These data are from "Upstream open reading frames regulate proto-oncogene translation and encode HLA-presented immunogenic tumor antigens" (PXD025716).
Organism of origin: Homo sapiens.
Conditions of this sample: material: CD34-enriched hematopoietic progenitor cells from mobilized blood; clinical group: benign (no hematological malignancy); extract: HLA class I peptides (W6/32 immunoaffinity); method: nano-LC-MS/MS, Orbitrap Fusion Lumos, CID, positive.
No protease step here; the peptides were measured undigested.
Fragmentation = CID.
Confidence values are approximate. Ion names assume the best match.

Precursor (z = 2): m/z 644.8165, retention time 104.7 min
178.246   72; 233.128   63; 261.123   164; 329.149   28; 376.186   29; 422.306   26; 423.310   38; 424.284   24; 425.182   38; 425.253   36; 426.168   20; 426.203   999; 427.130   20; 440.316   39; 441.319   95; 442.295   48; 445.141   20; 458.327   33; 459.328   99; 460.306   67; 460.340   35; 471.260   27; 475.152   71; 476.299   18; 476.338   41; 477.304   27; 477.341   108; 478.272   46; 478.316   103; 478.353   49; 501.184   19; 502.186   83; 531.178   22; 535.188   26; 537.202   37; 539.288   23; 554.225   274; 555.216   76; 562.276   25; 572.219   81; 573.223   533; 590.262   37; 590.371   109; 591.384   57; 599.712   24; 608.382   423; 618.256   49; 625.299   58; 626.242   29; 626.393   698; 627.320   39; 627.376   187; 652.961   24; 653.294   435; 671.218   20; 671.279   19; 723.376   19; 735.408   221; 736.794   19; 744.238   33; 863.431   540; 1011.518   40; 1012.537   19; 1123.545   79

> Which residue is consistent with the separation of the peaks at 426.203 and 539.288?
The spacing comes out at 113.085. That corresponds to leucine or isoleucine (L/I), residue mass 113.084.

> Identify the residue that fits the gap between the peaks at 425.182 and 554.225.
The difference is 129.043, which corresponds to glutamate (E), residue mass 129.043.

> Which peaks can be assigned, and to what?
329.149 y2; 426.203 y3; 539.288 y4; 735.408 y6; 1011.518 y8; 425.182 b3; 554.225 b4; 653.294 b5; 863.431 b7; 1123.545 b9; 537.202 b4-NH3; 625.299 a5; 376.186 internal FEV; 471.260 internal PLPY

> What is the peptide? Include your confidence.
NYFEVPLPYF
How sure: 99%
Not ruled out: none found

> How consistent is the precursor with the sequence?
Against the calculated m/z of 644.8161, the error is +0.7 ppm.

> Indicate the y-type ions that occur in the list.
y2, y3, y4, y6 and y8.